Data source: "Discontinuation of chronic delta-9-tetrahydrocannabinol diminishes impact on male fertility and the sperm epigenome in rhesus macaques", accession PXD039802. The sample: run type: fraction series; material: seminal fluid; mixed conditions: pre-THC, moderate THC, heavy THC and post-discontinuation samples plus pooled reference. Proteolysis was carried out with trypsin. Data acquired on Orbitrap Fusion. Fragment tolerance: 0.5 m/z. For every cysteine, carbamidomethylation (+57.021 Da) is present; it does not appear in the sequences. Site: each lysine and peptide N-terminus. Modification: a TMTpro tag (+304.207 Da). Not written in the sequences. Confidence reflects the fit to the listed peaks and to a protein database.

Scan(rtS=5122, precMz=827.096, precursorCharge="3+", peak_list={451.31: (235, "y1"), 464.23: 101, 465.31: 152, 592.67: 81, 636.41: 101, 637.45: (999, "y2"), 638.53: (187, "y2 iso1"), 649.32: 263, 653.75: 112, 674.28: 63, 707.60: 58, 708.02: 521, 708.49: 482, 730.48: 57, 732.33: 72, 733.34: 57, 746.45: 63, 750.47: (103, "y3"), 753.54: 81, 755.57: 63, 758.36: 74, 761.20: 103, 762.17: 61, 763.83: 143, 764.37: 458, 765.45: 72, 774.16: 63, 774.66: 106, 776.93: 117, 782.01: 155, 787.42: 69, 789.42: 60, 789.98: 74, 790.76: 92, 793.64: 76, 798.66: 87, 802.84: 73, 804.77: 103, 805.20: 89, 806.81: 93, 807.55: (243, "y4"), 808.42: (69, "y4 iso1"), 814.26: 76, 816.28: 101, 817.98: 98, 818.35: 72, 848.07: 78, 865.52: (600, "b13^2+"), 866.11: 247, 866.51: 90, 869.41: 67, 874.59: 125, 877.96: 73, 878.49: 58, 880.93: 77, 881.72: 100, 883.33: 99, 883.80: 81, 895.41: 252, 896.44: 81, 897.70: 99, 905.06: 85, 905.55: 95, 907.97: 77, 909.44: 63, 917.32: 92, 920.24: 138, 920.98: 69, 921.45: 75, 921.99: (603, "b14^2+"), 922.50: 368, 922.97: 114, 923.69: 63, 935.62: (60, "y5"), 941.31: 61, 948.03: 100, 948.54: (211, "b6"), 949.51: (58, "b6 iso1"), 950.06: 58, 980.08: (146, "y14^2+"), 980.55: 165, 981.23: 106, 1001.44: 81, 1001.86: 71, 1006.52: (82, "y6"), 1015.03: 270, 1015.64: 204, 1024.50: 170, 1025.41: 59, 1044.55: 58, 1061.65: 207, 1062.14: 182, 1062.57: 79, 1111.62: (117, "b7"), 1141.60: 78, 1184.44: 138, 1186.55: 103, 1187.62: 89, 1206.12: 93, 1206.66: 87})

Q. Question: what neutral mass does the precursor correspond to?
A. In daltons, 2478.266, from (m/z − 1.00728) × 3.

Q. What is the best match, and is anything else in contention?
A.
1) ESEQGLYTCTAQGIWK (0.99)